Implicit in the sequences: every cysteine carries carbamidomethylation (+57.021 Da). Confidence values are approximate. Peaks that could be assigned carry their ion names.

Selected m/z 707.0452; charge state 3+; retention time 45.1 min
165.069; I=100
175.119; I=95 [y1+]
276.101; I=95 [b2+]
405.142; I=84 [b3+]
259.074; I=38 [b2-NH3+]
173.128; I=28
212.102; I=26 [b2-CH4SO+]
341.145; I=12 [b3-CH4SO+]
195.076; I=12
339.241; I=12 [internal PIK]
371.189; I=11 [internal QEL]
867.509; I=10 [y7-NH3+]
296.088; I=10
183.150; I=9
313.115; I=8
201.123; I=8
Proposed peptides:
1. M(ox)QELYSEPIKPELITRR	0.60
Observed mass: 2118.114 Da

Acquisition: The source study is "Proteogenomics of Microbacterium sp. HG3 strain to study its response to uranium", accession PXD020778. The sample was obtained from Microbacterium sp. The sample: strain: HG3. The digestion used trypsin. MS/MS acquired on Q Exactive HF.